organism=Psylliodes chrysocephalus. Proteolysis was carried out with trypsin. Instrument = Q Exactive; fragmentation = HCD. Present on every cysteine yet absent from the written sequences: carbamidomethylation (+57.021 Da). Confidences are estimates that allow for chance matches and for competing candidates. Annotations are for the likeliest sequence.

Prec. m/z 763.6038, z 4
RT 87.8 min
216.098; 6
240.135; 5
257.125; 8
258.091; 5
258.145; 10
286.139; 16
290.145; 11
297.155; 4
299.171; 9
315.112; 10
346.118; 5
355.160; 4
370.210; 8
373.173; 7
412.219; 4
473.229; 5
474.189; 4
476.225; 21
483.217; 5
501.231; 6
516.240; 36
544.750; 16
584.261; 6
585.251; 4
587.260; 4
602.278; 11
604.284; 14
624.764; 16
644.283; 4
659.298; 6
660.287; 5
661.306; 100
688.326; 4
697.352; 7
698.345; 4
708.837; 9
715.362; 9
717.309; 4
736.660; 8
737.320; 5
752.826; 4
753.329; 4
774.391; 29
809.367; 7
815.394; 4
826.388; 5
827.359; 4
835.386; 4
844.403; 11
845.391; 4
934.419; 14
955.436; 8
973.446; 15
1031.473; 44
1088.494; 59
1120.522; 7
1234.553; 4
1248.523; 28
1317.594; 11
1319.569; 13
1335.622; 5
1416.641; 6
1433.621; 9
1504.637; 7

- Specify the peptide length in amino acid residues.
  Peptide length = 28 residues.

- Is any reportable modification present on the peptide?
  No, nothing to report.

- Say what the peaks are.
  290.145: y2 +DR
476.225: y3 +W
604.284: y4 +Q
661.306: y5 +G
774.391: y6 +I
934.419: y7 +C
1031.473: y8 +P
516.240: y8 2+
1088.494: y9 +G
544.750: y9 2+
1248.523: y10 +C
624.764: y10 2+
1319.569: y11 +A
660.287: y11 2+
1433.621: y12 +N
717.309: y12 2+
1504.637: y13 +A
752.826: y13 2+
809.367: y14 2+ +L
286.139: b3 +DGI
373.173: b4 +S
501.231: b5 +Q
602.278: b6 +T
715.362: b7 +L
844.403: b8 +E
973.446: b9 +E
1120.522: b10 +F
1234.553: b12 +GG
587.260: y4-NH3
644.283: y5-NH3
355.160: b4-H2O
483.217: b5-H2O
584.261: b6-H2O
585.251: b6-NH3
697.352: b7-H2O
826.388: b8-H2O
955.436: b9-H2O
1317.594: b13-H2O
258.145: a3
216.098: internal SQ
257.125: internal ANA
258.091: internal PC
299.171: internal LAN
315.112: internal CGP
346.118: internal NAC
370.210: internal LANA
753.329: y13 2+ isotope

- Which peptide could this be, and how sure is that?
  DGISQTLEEFGGTVLANACGPCIGQWDR, probability 99%

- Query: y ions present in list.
  y2, y3, y4, y5, y6, y7, y8, y9, y10, y11, y12, y13 and y14.

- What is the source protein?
  Aconitate hydratase, mitochondrial (PSYICH_LOCUS15597, A0A9P0GMS2), residues 436 to 463.

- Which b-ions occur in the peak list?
  b3, b4, b5, b6, b7, b8, b9, b10 and b12.